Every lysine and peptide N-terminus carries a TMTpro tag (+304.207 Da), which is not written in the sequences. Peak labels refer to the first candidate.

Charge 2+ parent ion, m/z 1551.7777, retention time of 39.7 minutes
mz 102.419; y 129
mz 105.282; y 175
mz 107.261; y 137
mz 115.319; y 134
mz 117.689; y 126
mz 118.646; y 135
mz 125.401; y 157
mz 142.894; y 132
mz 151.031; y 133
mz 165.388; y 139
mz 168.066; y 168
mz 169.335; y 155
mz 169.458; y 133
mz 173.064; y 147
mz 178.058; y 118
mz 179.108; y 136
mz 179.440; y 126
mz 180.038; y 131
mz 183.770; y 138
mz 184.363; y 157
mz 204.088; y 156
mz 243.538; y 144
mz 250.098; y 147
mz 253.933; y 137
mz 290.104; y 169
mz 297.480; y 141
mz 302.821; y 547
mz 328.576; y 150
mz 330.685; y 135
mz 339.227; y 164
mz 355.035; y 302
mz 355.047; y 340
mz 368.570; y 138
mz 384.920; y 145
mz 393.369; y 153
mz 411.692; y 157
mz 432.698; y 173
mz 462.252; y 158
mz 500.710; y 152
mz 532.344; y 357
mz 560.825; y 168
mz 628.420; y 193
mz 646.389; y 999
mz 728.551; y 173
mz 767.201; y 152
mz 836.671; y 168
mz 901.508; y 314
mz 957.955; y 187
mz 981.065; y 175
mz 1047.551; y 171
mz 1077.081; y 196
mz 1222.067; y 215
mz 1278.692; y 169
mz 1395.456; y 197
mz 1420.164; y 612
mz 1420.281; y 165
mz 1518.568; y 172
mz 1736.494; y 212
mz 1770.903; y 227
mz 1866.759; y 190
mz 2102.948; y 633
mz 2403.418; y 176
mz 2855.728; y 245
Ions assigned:
  2102.948 y19
  532.344 b2
  646.389 b3
  901.508 b6
Top hit: NLNPSAVPSPETQNLSQSTEEEEAAR
Assignment confidence: 0.60
Precursor neutral mass: 3101.541 Da

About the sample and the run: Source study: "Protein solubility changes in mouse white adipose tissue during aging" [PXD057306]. Sample origin: Mus musculus. The sample: run type: fraction series; material: white adipose tissue; fraction: basic pH reverse phase fraction 19. Proteins were digested with trypsin. The instrument in this experiment was Q Exactive HF; ions were fragmented by HCD.